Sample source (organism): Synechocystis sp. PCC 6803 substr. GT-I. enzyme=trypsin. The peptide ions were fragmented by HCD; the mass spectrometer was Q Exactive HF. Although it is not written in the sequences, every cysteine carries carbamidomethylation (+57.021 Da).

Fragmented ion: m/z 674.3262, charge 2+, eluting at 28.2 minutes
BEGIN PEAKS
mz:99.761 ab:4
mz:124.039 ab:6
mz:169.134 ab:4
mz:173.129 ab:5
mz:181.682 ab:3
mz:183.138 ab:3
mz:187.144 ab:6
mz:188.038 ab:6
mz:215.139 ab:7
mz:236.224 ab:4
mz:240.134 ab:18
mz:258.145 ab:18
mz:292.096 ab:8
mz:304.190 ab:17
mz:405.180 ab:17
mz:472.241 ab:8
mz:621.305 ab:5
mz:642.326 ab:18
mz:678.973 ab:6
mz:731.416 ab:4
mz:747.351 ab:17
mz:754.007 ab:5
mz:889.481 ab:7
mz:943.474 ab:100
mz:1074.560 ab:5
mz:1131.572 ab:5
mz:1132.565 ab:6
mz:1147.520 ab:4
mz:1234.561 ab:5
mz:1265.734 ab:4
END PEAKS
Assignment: ISGM(+15.99)PVLDDQEK (0.90)
Mods: oxidation on M4
Error: -0.7 ppm
Backbone bonds with an ion: 5 of 11
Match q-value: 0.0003
Protein match: IMP dehydrogenase (guaB, Q55552)
Measured neutral mass: 1346.638 Da
Peak identities:
BEGIN PEAKS
mz:99.761 ab:4 [unassigned]
mz:124.039 ab:6 [unassigned]
mz:169.134 ab:4 [unassigned]
mz:173.129 ab:5 [a2]
mz:181.682 ab:3 [unassigned]
mz:183.138 ab:3 [unassigned]
mz:187.144 ab:6 [unassigned]
mz:188.038 ab:6 [unassigned]
mz:215.139 ab:7 [unassigned]
mz:236.224 ab:4 [unassigned]
mz:240.134 ab:18 [b3-18]
mz:258.145 ab:18 [b3]
mz:292.096 ab:8 [int. SGM(+15.99)]
mz:304.190 ab:17 [unassigned]
mz:405.180 ab:17 [b4]
mz:472.241 ab:8 [y8^2+]
mz:621.305 ab:5 [unassigned]
mz:642.326 ab:18 [precursor-64^2+]
mz:678.973 ab:6 [unassigned]
mz:731.416 ab:4 [unassigned]
mz:747.351 ab:17 [y6]
mz:754.007 ab:5 [unassigned]
mz:889.481 ab:7 [unassigned]
mz:943.474 ab:100 [y8]
mz:1074.560 ab:5 [unassigned]
mz:1131.572 ab:5 [unassigned]
mz:1132.565 ab:6 [unassigned]
mz:1147.520 ab:4 [y10]
mz:1234.561 ab:5 [y11]
mz:1265.734 ab:4 [unassigned]
END PEAKS